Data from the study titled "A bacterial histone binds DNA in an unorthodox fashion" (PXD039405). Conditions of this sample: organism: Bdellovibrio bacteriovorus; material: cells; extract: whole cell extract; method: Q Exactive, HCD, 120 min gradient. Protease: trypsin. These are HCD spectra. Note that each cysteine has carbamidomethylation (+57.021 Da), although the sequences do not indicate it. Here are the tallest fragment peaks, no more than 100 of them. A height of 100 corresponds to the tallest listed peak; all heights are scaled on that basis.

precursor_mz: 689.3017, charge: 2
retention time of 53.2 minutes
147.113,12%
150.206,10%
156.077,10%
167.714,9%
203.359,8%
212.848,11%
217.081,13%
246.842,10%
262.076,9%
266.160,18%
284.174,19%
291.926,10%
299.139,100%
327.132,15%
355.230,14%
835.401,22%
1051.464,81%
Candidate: YYSESFTTDHK, probability 90%
PTMs: none
Elemental formula: C62H84N14O22
Calculated monoisotopic mass: 1376.5885 Da
Cleavages seen: 4 of 10
Species: Bdellovibrio bacteriovorus
Precursor neutral mass: 1376.589 Da
Residues whose order the peaks leave open: S3-E4, S5-D9
Assigned peaks:
147.113  y(1)
284.174  y(2)
835.401  y(7)
1051.464  y(9)
327.132  b(2)
266.160  y(2)-H2O
299.139  a(2)
217.081  internal SE